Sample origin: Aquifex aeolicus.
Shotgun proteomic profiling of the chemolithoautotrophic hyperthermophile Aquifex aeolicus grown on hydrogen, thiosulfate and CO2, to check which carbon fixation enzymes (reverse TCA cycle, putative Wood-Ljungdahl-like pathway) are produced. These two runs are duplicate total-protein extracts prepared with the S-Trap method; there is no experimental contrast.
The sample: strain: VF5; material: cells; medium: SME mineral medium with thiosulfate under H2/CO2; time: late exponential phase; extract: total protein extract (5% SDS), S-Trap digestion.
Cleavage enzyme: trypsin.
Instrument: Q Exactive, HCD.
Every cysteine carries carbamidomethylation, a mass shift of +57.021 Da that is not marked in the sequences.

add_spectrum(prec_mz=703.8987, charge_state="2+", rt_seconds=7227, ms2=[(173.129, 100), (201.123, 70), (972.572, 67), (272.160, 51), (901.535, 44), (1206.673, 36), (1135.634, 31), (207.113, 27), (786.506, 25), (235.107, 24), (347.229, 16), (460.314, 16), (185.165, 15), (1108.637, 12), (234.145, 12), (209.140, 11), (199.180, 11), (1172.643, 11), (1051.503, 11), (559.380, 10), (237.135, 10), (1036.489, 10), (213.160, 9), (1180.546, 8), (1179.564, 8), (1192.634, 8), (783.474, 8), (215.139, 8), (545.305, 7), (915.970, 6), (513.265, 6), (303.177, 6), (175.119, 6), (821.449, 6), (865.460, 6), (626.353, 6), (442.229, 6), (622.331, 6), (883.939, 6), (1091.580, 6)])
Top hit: SIAYADGGLVILSK
Assignment confidence: near certain
Not ruled out: none
Theoretical neutral mass: 1405.7817 Da | Bond coverage: 9 of 13 | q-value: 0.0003 | Source protein: Succinyl-CoA ligase alpha subunit (sucD1, O67729) | Location: 176-189 | Cleavage: one end was not made by the enzyme
Annotation:
a2	173.129
internal LV-CO	185.165
b2	201.123
internal AY-CO	207.113
internal LV	213.160
y2	234.145
internal AY	235.107
b3	272.160
y3	347.229
y4	460.314
y5	559.380
y8	786.506
y9	901.535
y10	972.572
y11	1135.634
y12	1206.673